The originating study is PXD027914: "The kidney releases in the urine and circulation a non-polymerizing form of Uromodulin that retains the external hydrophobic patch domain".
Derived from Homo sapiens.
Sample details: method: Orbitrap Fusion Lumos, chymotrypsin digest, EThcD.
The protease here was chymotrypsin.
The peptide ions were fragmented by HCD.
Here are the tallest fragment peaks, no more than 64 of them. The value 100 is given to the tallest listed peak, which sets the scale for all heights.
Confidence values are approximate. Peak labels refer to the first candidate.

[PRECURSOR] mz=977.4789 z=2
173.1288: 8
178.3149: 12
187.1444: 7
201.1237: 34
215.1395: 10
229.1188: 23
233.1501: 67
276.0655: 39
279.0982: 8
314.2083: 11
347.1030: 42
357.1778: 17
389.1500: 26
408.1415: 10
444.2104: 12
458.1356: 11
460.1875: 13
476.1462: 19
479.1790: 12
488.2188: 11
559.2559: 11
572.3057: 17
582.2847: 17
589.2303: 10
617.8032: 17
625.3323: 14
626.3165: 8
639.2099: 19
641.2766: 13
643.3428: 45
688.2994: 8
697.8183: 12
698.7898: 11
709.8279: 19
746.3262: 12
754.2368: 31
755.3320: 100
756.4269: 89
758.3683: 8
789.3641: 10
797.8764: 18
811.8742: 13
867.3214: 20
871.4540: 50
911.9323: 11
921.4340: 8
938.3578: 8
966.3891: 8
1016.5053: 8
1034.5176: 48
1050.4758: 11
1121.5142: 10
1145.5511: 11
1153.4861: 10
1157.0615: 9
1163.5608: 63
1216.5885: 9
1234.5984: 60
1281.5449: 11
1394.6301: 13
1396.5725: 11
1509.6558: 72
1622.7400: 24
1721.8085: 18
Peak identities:
233.1501,y(2)
229.1188,b(2)
357.1778,b(3)
444.2104,b(4)
572.3057,b(5)
643.3428,b(6)
756.4269,b(7)
871.4540,b(8)
1034.5176,b(9)
1163.5608,b(10)
582.2847,b(10) 2+
1234.5984,b(11)
617.8032,b(11) 2+
1394.6301,b(12)
697.8183,b(12) 2+
1509.6558,b(13)
755.3320,b(13) 2+
1622.7400,b(14)
811.8742,b(14) 2+
1721.8085,b(15)
911.9323,b(16) 2+
215.1395,y(2)-H2O
314.2083,y(3)-H2O
625.3323,b(6)-H2O
626.3165,b(6)-NH3
1016.5053,b(9)-H2O
1145.5511,b(10)-H2O
1216.5885,b(11)-H2O
746.3262,b(13)-H2O 2+
201.1237,a(2)
276.0655,internal C[Carbamidomethyl]D
279.0982,internal DY
347.1030,internal AC[Carbamidomethyl]D
389.1500,internal C[Carbamidomethyl]DL
408.1415,internal DYE
460.1875,internal AC[Carbamidomethyl]DL
476.1462,internal EAC[Carbamidomethyl]D
479.1790,internal DYEA
488.2188,internal C[Carbamidomethyl]DLV
Proposed sequence: IN[Deamidated]QSKAIDYEAC[Carbamidomethyl]DLVTL [0.98]
Modified residues: deamidation on N2 and carbamidomethylation on C12 | Calculated monoisotopic mass: 1952.9401 Da | Mass error: +1.6 ppm | Protein: Cadherin-related family member 2 (CDHR2, Q9BYE9) | Position in protein: 876-892 | Taxon: Homo sapiens